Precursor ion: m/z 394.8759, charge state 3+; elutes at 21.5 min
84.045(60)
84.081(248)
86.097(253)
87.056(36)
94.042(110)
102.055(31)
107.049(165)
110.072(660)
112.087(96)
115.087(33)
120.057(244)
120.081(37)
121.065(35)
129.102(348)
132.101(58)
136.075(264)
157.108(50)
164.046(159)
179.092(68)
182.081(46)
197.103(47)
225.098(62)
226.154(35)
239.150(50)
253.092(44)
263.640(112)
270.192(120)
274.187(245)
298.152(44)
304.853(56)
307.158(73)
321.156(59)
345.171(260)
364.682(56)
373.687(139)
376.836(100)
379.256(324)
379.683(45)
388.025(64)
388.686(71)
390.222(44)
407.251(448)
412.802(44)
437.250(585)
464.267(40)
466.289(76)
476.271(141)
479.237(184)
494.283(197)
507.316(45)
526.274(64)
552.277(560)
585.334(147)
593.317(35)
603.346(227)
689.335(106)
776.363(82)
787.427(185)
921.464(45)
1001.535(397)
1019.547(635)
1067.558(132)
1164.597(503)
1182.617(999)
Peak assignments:
182.081 y1 +Y
437.250 y3 +VR
552.277 y4 +D
689.335 y5 +H
345.171 y5++
776.363 y6 +S
388.686 y6++
270.192 b2 +RL
407.251 b3 +H
494.283 b4 +S
373.687 b6++ +HD
1001.535 b8 +VR
321.156 y2-NH3
379.683 y6-H2O++
390.222 b3-NH3
476.271 b4-H2O
364.682 b6-H2O++
379.256 a3
466.289 a4
1182.617 precursor
197.103 int. HS-CO
225.098 int. HS
253.092 int. HD
86.097 L/I immonium
110.072 H immonium
112.087 R-NH3 immonium
136.075 Y immonium
Assignment: RLHSHDVRY (0.99)
PTMs: none
Monoisotopic mass: 1181.6054 Da
Precursor error: +0.4 ppm
Protein's organism: Homo sapiens
Observed mass: 1181.606 Da

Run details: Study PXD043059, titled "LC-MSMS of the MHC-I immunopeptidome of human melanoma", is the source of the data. Sample organism: Homo sapiens. Experimental condition: extract: MHC class I immunoprecipitated peptides. Proteolytic digestion was not part of the sample preparation. The instrument in this experiment was orbitrap.